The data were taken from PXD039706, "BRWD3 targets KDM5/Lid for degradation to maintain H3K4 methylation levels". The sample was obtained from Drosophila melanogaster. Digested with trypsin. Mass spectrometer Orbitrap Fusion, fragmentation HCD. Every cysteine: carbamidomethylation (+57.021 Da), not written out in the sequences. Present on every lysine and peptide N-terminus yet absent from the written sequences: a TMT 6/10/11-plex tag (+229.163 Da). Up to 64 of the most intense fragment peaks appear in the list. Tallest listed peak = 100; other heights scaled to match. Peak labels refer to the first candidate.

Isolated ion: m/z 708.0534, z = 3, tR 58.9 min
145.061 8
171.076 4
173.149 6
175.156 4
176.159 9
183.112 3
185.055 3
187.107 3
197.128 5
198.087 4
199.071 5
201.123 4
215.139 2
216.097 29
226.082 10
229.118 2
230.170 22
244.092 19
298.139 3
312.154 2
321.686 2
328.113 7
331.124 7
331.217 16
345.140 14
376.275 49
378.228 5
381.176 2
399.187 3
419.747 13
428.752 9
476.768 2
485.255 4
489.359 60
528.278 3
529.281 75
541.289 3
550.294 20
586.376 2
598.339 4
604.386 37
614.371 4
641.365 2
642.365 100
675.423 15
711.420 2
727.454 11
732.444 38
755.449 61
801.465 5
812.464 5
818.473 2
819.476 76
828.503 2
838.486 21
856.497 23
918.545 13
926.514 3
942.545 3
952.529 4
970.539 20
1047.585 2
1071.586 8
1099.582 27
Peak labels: 376.28 y1 +K, 838.49 y5, 419.75 y5++, 476.77 y6++ +N, 1099.58 b7, 1071.59 a7, 230.17 intact tag
Assignment: MVTPFFFANLGYQ(+0.98)K
Est. probability: 30%
Also possible: something unlisted 70%
Measured neutral mass: 2121.138 Da